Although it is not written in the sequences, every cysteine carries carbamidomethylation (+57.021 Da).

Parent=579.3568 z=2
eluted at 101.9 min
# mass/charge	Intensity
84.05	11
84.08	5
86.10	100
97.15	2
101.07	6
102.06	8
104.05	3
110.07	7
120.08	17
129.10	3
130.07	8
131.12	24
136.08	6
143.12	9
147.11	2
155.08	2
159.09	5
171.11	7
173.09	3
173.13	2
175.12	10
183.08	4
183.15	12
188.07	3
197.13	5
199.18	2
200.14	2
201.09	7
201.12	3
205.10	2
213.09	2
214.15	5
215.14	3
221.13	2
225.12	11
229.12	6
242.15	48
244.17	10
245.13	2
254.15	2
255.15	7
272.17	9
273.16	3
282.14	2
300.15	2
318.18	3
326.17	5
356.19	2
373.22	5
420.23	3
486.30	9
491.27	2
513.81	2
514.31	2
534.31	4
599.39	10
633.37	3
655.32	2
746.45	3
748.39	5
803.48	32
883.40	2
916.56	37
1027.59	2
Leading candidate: LQIGFLLTPR
Confidence in the match: 99%
PTMs: none
Formula: C55H92N14O13
Share of listed intensity explained: 68%
Bond coverage: 8 of 9
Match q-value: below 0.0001
Protein's organism: Paracoccus denitrificans
Stretches of unproven order: L1-Q2
Marked peaks:
mz,ion
86.10,immonium L/I
242.15,b_2
916.56,y_8
803.48,y_7
120.08,immonium F
84.05,immonium Q-NH3
225.12,b_2-NH3
599.39,y_5
175.12,y_1
272.17,y_2
143.12,int. IG-CO
486.30,y_4
171.11,int. IG
255.15,y_2-NH3
101.07,immonium Q
373.22,y_3
214.15,a_2
197.13,int. LT-H2O
746.45,y_6
215.14,int. LT
318.18,int. IGF
1027.59,y_9-NH3
205.10,int. GF
514.31,y_9-H2O++ isotope
356.19,y_3-NH3
513.81,y_9-H2O++

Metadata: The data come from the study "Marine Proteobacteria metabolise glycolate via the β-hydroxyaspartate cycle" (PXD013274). Organism(s): Paracoccus denitrificans PD1222. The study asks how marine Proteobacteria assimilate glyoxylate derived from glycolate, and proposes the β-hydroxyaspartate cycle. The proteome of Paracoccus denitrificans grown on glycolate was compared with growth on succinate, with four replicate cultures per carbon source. Sample details: strain: PD1222; material: cells; time: mid-exponential phase; extract: SDS lysate, tryptic peptides (SP3). Proteins were subjected to digestion with trypsin. MS instrument: Q Exactive.